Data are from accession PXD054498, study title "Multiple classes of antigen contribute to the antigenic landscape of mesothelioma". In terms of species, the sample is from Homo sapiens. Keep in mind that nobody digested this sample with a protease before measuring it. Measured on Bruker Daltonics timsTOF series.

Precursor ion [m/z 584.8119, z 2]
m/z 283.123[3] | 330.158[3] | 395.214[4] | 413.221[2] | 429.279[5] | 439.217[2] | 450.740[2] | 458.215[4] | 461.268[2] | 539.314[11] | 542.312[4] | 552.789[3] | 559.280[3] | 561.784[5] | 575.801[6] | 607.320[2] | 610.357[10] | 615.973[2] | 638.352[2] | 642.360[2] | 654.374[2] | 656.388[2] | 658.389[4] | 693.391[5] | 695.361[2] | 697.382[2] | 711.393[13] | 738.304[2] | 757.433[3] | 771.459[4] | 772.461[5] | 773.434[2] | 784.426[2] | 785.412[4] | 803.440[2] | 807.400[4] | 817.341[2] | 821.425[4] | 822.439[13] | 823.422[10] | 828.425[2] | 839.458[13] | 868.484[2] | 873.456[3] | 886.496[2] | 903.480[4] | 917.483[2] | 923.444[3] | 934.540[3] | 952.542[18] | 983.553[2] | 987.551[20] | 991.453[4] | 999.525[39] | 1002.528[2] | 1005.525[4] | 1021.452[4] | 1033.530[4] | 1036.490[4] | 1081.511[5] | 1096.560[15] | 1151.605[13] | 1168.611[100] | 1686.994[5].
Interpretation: SELQTAKKTY - near certain
Modifications: none | Molecular formula: C51H85N13O18 | Monoisotopic mass: 1167.6136 Da | Precursor error: -3.7 ppm | Share of listed intensity explained: 54% | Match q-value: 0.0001 | Source protein: Rho GTPase-activating protein 4 (ARHGAP4, P98171) | Precursor neutral mass: 1167.609 Da | Order not shown by the fragments: S1-E2
Peak labels: 283.123 y2, 330.158 b3, 429.279 internal TAKK, 458.215 b4, 539.314 y4, 559.280 b5, 575.801 p-18(2+), 610.357 y5, 693.391 y6-18, 711.393 y6, 821.425 y7-18, 822.439 y7-17, 839.458 y7, 868.484 b8-18, 886.496 b8, 934.540 y8-18, 952.542 y8, 987.551 b9, 1168.611 p